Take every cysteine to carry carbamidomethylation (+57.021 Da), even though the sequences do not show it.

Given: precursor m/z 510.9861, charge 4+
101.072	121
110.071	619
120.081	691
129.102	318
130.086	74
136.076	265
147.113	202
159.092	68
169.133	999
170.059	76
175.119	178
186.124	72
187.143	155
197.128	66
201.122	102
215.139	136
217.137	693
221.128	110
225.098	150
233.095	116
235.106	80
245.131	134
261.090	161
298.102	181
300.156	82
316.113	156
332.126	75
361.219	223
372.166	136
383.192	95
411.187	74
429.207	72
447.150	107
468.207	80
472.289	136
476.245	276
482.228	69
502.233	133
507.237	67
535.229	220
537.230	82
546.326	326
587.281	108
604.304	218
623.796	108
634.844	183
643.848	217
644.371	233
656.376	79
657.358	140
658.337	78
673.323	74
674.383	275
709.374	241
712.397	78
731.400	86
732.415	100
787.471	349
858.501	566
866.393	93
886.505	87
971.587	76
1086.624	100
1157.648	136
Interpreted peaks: 101.072 immonium Q, 110.071 immonium H, 120.081 immonium F, 136.076 immonium Y, 175.119 y1, 225.098 b2, 361.219 y3, 372.166 b3, 476.245 y4, 502.233 y8^2+, 507.237 a4, 535.229 b4, 587.281 y5-NH3, 604.304 y5, 623.796 y10^2+, 866.393 y7
Call: HSFYM[Oxidation]LDKHDFQDSVR - 99%
Modified residues: oxidation on M5 | Formula: C90H129N25O28S | Monoisotopic mass: 2039.9160 Da | Precursor error: -0.3 ppm | Explained intensity: 31% | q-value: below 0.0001 | Protein match: Integrin alpha-1 (Itga1, Q3V3R4) | Location: 758-773 | Organism: Mus musculus
Further peaks fit a co-eluting peptide: LMEADIAIQGDKVK (3+, m/z 510.94): 147.113 y1, 245.131 b2, 546.326 y5, 673.323 b6, 674.383 y6, 787.471 y7, 858.501 y8, 971.587 y9, 1157.648 y11

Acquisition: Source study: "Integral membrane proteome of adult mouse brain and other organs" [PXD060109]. The sample was sourced from Mus musculus. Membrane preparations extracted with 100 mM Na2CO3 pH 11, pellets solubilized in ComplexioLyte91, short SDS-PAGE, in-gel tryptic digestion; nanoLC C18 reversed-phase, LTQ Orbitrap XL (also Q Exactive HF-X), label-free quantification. Sample conditions: genotype: wild type; material: spleen; extract: integral membrane fraction (carbonate-extracted); time: adult. Peptides were produced with trypsin as the protease.